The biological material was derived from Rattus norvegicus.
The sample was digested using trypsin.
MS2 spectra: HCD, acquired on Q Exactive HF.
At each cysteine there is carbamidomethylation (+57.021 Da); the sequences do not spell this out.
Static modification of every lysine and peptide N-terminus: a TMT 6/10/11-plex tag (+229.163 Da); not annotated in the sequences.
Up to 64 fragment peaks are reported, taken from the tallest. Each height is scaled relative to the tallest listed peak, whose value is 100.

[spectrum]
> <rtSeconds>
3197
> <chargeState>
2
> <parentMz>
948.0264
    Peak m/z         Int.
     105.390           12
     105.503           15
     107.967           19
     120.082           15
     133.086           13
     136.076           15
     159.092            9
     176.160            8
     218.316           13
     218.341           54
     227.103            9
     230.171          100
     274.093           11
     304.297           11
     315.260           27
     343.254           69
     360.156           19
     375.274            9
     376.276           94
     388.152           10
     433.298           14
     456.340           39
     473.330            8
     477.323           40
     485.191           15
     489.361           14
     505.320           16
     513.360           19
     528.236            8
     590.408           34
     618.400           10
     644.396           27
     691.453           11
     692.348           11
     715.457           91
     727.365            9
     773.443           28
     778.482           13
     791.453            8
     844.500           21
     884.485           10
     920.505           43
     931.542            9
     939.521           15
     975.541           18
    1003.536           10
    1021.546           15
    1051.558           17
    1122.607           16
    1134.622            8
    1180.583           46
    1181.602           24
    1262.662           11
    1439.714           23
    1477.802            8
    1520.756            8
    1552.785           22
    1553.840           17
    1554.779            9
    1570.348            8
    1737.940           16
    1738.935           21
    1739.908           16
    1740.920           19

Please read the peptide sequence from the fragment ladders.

Precursor neutral mass is 1894.038 Da (m/z 948.0264, charge state 2+).

y ladder as read from the C-terminus, with water plus a proton (19.018) as the base:
y1 376.276: +357.258 = K(+229.16)
y2 505.320: +129.044 = E
y3 618.400: +113.080 = L/I
y4 715.457: +97.057 = P
y5 844.500: +129.043 = E
y6 975.541: +131.041 = M
y7 1122.607: +147.066 = F
y? 1439.714: +317.107 = a gap (could be M + W, in either order)
y? 1552.785: +113.071 = L/I
Whole peptide (MH+) minus the last y ion: 342.26 = L/I with the terminal +229.16

Start at 1.007 (a proton) and follow the b series from the N-terminus:
b1 343.254: +342.247 = L/I with the terminal +229.16
b2 456.340: +113.086 = L/I
b3 513.360: +57.020 = G
b4 644.396: +131.036 = M
b5 773.443: +129.047 = E
b6 920.505: +147.062 = F
b7 1051.558: +131.053 = M
b8 1180.583: +129.025 = E

The peptide matched here is ILGMEFMEPLEK; its mass is calculated as 1894.035 Da. The masses do not tell L from I, so that choice is not read from the ladders.

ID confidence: 0.99
Peak annotations: tag ion at 230.171, y1 at 376.276, y4 at 715.457, b1 at 343.254, b8 at 1180.583, b6 at 920.505, b2 at 456.340, b5 at 773.443, a1 at 315.260, b4 at 644.396, y10 at 1439.714, y11 at 1552.785, y5 at 844.500, b3 at 513.360, y6 at 975.541, b7 at 1051.558, y2 at 505.320, y7 at 1122.607, p-17^2+ at 939.521, imm. F at 120.082, y3 at 618.400, EP internal at 227.103